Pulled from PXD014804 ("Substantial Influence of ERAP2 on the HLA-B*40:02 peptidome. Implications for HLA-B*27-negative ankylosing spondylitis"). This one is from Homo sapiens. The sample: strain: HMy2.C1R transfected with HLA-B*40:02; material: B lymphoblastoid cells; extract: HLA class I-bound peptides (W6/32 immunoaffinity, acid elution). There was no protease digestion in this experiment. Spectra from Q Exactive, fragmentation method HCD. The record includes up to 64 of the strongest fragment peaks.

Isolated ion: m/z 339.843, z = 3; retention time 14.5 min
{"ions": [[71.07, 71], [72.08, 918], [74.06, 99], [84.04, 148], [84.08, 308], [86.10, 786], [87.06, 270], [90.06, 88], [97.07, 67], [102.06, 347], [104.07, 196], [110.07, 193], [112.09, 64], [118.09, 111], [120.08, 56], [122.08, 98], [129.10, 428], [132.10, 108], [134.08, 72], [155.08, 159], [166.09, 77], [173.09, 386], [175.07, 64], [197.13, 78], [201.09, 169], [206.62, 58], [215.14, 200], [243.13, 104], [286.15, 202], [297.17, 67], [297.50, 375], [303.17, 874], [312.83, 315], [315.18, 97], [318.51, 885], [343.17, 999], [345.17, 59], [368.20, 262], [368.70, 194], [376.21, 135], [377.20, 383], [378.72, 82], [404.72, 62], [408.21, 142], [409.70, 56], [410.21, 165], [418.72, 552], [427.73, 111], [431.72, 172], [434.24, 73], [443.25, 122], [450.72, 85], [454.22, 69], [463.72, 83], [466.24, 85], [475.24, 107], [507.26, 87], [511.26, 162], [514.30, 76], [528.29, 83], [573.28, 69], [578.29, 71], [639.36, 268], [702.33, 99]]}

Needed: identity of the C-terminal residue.
Valine (V)

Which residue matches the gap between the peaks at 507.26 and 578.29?
Observed 71.03, residue mass 71.04, matched to alanine (A).

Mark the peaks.
  118.09 y1 +V
  507.26 y4 +KNM[Oxidation]
  578.29 y5 +A
  286.15 b2 +RE
  343.17 b3 +G
  511.26 b5 +PA
  639.36 b6 +K
  377.20 b7++ +N
  450.72 b8++ +M[Oxidation]
  514.30 y5-CH4SO
  368.20 b7-H2O++
  315.18 a3
  318.51 prec-CH4SO+++
  72.08 imm. V
  84.04 imm. E-H2O
  84.08 imm. K-NH3
  87.06 imm. N
  102.06 imm. E
  112.09 imm. R-NH3

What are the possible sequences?
1. REGPAKNM[Oxidation]V, probability 0.99

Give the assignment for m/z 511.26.
m/z 511.26 is due to b5, that is, the first 5 residues (REGPA), charge 1+.

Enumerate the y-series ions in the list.
y1, y4 and y5.